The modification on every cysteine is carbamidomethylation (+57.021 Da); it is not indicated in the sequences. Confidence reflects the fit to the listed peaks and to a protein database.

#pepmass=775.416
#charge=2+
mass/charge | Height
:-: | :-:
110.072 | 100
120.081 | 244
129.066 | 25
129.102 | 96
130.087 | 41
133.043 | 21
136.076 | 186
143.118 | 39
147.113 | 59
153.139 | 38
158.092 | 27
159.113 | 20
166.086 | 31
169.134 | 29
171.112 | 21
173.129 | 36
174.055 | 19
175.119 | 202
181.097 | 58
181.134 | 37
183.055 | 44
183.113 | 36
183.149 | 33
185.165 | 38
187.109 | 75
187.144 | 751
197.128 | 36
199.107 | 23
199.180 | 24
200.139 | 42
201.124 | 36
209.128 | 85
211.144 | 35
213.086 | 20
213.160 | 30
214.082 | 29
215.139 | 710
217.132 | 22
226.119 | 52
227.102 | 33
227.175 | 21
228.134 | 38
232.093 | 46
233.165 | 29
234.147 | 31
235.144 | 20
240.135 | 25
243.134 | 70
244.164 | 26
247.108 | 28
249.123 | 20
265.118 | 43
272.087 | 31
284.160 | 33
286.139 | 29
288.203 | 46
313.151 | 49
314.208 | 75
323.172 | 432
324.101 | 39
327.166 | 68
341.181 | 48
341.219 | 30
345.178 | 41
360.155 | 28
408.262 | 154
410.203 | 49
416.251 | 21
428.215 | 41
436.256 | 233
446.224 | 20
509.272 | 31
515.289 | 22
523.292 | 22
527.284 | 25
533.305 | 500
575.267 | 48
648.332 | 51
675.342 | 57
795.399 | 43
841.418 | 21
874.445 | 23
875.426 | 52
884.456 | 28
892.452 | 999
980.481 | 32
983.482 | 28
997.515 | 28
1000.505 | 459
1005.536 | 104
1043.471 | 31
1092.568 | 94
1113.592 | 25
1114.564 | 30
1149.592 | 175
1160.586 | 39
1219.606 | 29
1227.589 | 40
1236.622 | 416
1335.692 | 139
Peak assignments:
120.08,immonium F
158.09,y1-17
159.11,VS-28 internal
173.13,SL-28 internal
175.12,y1
183.11,SL-18 internal
183.15,LP-28 internal
185.17,LV-28 internal
187.11,VS internal
187.14,a2
197.13,b2-18
201.12,SL internal
211.14,LP internal
213.16,LV internal
214.08,SGS-18 internal
215.14,b2
232.09,SGS internal
288.20,y2
314.21,b3
345.18,SGSL internal
360.16,PFD internal
515.29,y5-18
527.28,b6-18
533.31,y5
648.33,y6
795.40,y7
874.45,y8-18
875.43,y8-17
892.45,y8
1005.54,y9
1092.57,y10
1149.59,y11
1219.61,y12-17
1236.62,y12
1335.69,y13
Best hit: TLVSGSLPFDGSTLR
How sure: 99%
Also possible: n/a
Elemental formula: C68H112N18O23
Explained intensity: 59%
Bonds covered: 11 of 14
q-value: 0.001
Neutral mass: 1548.817 Da
Termini: one end was not made by the enzyme
Residues whose order the peaks leave open: T1-L2, G11-T13

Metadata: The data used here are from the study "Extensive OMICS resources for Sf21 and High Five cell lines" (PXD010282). Species in the dataset: Spodoptera frugiperda and Trichoplusia ni. Protease used: trypsin. Fragment peaks have been charge-reduced to 1+ wherever their charge could be determined.